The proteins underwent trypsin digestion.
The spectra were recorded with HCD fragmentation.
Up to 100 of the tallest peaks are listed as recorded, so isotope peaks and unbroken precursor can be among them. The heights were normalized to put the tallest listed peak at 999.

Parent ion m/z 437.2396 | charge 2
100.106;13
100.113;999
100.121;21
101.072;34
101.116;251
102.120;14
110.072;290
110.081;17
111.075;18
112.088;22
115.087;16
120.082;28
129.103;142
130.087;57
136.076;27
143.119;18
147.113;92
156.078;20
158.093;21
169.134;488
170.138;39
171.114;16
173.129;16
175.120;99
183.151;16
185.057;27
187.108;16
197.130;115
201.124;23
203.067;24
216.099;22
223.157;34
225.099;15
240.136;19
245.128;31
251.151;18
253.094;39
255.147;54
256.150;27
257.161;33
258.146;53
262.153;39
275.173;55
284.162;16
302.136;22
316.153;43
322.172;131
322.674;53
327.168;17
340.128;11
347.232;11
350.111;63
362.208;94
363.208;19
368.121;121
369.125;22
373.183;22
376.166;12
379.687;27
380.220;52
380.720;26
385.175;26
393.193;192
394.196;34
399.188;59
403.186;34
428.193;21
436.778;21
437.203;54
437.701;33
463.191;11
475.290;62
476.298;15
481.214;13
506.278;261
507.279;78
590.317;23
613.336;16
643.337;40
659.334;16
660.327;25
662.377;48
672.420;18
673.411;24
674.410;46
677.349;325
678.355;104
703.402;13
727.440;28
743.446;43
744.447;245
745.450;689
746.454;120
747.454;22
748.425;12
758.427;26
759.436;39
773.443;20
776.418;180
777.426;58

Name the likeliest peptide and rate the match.
PVSDLSQK [very high]

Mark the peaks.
[(147.113, "y_1+"), (275.173, "y_2+"), (362.208, "y_3+"), (475.290, "y_4+"), (590.317, "y_5+"), (677.349, "y_6+"), (776.418, "y_7+"), (197.130, "b_2+"), (284.162, "b_3+"), (399.188, "b_4+"), (129.103, "y_1-H2O+"), (130.087, "y_1-NH3+"), (257.161, "y_2-H2O+"), (258.146, "y_2-NH3+"), (659.334, "y_6-H2O+"), (660.327, "y_6-NH3+"), (169.134, "a_2+"), (302.136, "int. VSD"), (316.153, "int. SDL"), (403.186, "int. SDLS"), (101.072, "immonium Q"), (170.138, "a_2+ 13C"), (363.208, "y_3+ 13C"), (476.298, "y_4+ 13C"), (678.355, "y_6+ 13C"), (777.426, "y_7+ 13C")]